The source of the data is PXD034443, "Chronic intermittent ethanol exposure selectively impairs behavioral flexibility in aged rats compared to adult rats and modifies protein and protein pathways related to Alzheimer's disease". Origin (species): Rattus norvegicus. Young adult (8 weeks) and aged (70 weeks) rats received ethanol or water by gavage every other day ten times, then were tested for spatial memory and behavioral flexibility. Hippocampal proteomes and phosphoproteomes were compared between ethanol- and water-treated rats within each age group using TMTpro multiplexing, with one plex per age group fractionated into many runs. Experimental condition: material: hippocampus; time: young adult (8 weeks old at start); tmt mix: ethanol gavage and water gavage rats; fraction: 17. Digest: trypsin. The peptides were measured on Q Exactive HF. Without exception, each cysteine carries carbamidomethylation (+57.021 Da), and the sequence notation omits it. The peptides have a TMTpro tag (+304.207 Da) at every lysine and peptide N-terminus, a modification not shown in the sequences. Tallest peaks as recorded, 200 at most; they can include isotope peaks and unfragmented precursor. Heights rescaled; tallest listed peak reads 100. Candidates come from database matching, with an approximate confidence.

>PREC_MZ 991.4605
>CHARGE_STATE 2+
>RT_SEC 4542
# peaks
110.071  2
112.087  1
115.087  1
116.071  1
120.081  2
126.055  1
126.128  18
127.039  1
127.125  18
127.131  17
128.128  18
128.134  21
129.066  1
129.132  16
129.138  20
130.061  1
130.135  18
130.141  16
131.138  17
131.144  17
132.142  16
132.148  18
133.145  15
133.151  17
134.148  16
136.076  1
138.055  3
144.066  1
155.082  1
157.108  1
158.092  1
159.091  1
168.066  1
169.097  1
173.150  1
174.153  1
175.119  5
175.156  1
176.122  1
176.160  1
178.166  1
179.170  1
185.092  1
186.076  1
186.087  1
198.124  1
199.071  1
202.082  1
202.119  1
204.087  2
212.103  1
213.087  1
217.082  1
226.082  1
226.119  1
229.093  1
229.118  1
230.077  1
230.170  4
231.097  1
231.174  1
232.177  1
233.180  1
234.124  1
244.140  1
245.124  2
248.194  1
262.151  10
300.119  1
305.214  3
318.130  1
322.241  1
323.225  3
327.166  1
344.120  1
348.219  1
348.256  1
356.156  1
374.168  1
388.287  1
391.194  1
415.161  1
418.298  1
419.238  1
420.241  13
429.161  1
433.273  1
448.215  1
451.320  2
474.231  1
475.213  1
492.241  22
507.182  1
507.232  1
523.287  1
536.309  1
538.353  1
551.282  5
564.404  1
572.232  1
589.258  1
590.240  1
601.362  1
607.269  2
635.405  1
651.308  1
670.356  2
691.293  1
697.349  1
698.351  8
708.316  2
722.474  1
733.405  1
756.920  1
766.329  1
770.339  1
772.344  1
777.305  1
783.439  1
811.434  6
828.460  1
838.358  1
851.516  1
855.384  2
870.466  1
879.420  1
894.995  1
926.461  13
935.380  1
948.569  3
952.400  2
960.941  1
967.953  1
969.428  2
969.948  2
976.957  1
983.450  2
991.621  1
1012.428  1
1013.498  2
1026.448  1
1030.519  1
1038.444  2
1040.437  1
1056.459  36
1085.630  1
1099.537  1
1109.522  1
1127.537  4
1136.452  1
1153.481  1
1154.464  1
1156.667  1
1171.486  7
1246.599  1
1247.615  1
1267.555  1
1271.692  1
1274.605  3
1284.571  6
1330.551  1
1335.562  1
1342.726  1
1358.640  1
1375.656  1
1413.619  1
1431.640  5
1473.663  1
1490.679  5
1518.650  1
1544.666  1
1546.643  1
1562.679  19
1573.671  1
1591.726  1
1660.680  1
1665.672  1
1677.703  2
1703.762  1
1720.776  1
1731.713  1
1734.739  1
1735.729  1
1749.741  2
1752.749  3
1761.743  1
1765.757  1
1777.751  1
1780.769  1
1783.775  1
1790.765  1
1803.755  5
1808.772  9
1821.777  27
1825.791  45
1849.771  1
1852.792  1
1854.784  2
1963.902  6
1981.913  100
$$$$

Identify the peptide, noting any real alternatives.
DMFLDSNFTDTESR
Conf.: very high, 99%
Other contenders: none found

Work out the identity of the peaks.
y1 at 175.119; y2 at 262.151; y3 at 391.194; y4 at 492.241; y5 at 607.269; y6 at 708.316; y7 at 855.384; y8 at 969.428; y9 at 1056.459; y10 at 1171.486; y11 at 1284.571; y12 at 1431.640; y13 at 1562.679; b1 at 420.241; b2 at 551.282; b3 at 698.351; b4 at 811.434; b5 at 926.461; b6 at 1013.498; b7 at 1127.537; b8 at 1274.605; b9 at 1375.656; b10 at 1490.679; b11 at 1591.726; b12 at 1720.776; y1-H2O at 157.108; y1-NH3 at 158.092; y2-H2O at 244.140; y2-NH3 at 245.124; y3-NH3 at 374.168; y4-H2O at 474.231; y4-NH3 at 475.213; y5-H2O at 589.258; y5-NH3 at 590.240; y6-NH3 at 691.293; y7-NH3 at 838.358; y8-NH3 at 952.400; y9-H2O at 1038.444; y10-H2O at 1153.481; y10-NH3 at 1154.464; y11-NH3 at 1267.555; y12-H2O at 1413.619; y13-H2O at 1544.666; b7-H2O at 1109.522; b10-NH3 at 1473.663; b13-NH3 at 1790.765; a2 at 523.287; a3 at 670.356; a4 at 783.439; a7 at 1099.537; precursor at 1981.913; internal TD-H2O at 199.071; internal SN at 202.082; internal TE-H2O at 213.087; internal TD at 217.082; internal LD at 229.118; internal TE at 231.097; internal TDT-H2O at 300.119; internal TDT at 318.130; imm. R-NH3 at 112.087; imm. F at 120.081; cleaved tag at 305.214; reporter ion at 126.128; reporter ion at 127.125; reporter ion at 127.131; reporter ion at 128.128; reporter ion at 128.134; reporter ion at 129.132; reporter ion at 129.138; reporter ion at 130.135; reporter ion at 130.141; reporter ion at 131.138; reporter ion at 131.144; reporter ion at 132.142; reporter ion at 132.148; reporter ion at 133.145; reporter ion at 133.151; reporter ion at 134.148; y1 13C at 176.122

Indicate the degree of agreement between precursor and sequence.
m/z (calc) = 991.4603; error = +0.2 ppm.

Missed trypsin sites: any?
Missed sites: 0.